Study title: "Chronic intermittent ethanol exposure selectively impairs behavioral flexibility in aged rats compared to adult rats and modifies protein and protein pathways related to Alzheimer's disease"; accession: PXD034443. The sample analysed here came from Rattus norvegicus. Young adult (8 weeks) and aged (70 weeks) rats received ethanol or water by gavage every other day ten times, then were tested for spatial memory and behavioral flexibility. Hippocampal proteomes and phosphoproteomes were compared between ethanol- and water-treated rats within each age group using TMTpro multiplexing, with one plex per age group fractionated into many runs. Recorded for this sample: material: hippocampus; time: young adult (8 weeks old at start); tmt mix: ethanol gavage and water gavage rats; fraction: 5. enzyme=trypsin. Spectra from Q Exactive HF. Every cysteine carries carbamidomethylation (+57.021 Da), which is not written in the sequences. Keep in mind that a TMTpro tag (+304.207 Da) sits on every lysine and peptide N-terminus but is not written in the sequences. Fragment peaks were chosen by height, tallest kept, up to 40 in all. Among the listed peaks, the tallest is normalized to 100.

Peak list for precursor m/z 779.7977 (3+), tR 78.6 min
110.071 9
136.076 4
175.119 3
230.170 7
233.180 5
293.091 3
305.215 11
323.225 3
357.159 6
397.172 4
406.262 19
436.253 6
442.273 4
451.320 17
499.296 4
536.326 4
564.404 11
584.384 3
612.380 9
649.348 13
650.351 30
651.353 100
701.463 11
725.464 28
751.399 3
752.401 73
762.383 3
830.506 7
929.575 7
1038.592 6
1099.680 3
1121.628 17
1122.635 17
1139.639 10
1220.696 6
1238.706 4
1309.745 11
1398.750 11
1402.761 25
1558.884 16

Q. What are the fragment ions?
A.
* 451.320 = y1 +K
* 564.404 = y2 +I
* 701.463 = y3 +H
* 830.506 = y4 +E
* 929.575 = y5 +V
* 1099.680 = y7 +AV
* 442.273 = b1 +H
* 499.296 = b2 +G
* 612.380 = b3 +L
* 725.464 = b4 +L
* 1038.592 = b7 +PSE
* 1139.639 = b8 +T
* 1238.706 = b9 +V
* 1309.745 = b10 +A
* 1121.628 = b8-H2O
* 1220.696 = b9-H2O
* 584.384 = a3
* 110.071 = imm. H
* 305.215 = tag ion
* 1122.635 = b8-H2O+i

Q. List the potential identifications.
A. HGLLPSETVAVVEHIK
Match probability: 99%

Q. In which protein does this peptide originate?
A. Pyridoxal phosphate homeostasis protein (Plpbp, A0ABK0LN13), residues 154 to 169.

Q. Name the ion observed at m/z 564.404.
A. Ion y2 is the peak at m/z 564.404: the last 2 residues (IK), charge 1+.

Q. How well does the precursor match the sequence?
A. Compared with the calculated m/z (779.7977), the error amounts to 0.0 ppm.